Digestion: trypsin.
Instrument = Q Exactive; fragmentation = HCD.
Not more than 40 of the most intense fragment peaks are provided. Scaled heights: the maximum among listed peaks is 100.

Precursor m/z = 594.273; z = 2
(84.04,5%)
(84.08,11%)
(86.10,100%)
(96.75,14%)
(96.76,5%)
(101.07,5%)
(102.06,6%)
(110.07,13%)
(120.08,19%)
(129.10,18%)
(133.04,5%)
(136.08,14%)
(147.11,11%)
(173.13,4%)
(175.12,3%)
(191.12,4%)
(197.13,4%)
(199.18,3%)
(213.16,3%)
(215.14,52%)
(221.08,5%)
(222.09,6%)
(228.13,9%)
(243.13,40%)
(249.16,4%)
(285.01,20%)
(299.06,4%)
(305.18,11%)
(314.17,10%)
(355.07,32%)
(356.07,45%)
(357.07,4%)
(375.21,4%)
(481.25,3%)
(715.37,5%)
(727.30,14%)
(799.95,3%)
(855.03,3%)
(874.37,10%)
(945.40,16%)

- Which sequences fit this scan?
  LEAFC[Carbamidomethyl]FDGTK, probability 99%

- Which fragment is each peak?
  - imm. E-H2O, 84.04
- imm. K-NH3, 84.08
- imm. L/I, 86.10
- imm. E, 102.06
- imm. F, 120.08
- y1-H2O, 129.10
- imm. C(cam), 133.04
- y1, 147.11
- a2, 215.14
- b2, 243.13
- y3, 305.18
- b3, 314.17
- y6, 727.30
- y7, 874.37
- y8, 945.40

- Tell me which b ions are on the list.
  b2 and b3.

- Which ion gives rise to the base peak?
  The ion imm. L/I gives the peak at m/z 86.10; it corresponds to the immonium ion of leucine or isoleucine.